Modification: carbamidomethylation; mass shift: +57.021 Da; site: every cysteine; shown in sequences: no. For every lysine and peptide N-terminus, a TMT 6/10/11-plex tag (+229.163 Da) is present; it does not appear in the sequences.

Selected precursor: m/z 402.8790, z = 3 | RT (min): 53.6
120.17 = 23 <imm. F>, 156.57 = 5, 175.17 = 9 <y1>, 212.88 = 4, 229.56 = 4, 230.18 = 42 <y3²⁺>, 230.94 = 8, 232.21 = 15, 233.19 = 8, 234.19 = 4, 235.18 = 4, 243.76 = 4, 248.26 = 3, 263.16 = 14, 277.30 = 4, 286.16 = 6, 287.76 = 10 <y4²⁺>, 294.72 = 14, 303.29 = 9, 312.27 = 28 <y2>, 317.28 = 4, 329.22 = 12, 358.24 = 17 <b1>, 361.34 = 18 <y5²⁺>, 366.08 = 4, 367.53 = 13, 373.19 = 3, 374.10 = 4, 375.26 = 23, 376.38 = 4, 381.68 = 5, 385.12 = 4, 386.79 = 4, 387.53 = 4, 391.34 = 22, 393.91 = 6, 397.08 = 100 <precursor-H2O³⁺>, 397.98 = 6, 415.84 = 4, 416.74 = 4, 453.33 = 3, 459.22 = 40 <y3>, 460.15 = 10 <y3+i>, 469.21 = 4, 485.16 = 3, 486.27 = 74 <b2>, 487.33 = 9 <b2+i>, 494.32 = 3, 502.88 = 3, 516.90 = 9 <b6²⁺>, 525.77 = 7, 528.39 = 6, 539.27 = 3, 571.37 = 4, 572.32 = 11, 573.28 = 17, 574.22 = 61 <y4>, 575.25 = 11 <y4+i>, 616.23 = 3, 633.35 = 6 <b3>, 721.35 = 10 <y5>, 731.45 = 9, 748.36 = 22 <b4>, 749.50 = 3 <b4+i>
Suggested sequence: QQFDFHR (prob. 0.99)
Modifications: only the fixed ones | Calculated monoisotopic mass: 1205.6144 Da | Intensity explained: 62% | Backbone bonds with an ion: 6 of 6 | Protein's organism: Paratrimastix pyriformis | Neutral mass: 1205.615 Da

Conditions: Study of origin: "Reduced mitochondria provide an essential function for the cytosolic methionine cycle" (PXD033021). Organism of origin: Paratrimastix pyriformis. Conditions of this sample: material: cells; tmt channels: differential centrifugation subcellular fractions (LOPIT). Proteins were digested with trypsin. Fragmentation by CID; spectra measured on Orbitrap Fusion. Expect fragment mass errors of up to 0.5 m/z.